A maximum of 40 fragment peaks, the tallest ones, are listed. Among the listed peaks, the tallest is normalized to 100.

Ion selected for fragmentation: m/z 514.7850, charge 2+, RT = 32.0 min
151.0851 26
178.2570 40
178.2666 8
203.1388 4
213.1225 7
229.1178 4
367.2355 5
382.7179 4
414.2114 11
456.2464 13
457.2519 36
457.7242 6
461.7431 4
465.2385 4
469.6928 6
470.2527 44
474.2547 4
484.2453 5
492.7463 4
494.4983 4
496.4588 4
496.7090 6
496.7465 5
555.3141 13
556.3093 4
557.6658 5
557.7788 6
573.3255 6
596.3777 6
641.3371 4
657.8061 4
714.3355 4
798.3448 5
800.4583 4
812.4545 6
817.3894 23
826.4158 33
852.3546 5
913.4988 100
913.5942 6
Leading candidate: VEQVVKETP
Reliability: 99%
Modified residues: none
Elemental formula: C45H77N11O16
Monoisotopic mass: 1027.5550 Da
Error: +0.5 ppm
Cleavages seen: 5 of 8
Order not shown by the fragments: V1-E2, Q3-V4, K6-E7
Annotated peaks:
151.0851 26 unassigned
178.2570 40 unassigned
178.2666 8 unassigned
203.1388 4 unassigned
213.1225 7 unassigned
229.1178 4 b2
367.2355 5 unassigned
382.7179 4 unassigned
414.2114 11 unassigned
456.2464 13 b4
457.2519 36 b8 2+
457.7242 6 unassigned
461.7431 4 unassigned
465.2385 4 unassigned
469.6928 6 unassigned
470.2527 44 unassigned
474.2547 4 y4
484.2453 5 unassigned
492.7463 4 unassigned
494.4983 4 unassigned
496.4588 4 unassigned
496.7090 6 unassigned
496.7465 5 unassigned
555.3141 13 b5
556.3093 4 unassigned
557.6658 5 unassigned
557.7788 6 unassigned
573.3255 6 y5
596.3777 6 unassigned
641.3371 4 unassigned
657.8061 4 unassigned
714.3355 4 unassigned
798.3448 5 unassigned
800.4583 4 y7
812.4545 6 b7
817.3894 23 unassigned
826.4158 33 unassigned
852.3546 5 unassigned
913.4988 100 b8
913.5942 6 unassigned

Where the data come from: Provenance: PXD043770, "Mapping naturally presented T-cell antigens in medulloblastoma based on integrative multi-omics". Sample species: Homo sapiens. Conditions of this sample: material: brain tumor tissue; clinical group: medulloblastoma; extract: HLA class I immunoprecipitation (W6/32). The peptides were not produced by a protease digestion step. The instrument in this experiment was Orbitrap Fusion Lumos; ions were fragmented by CID.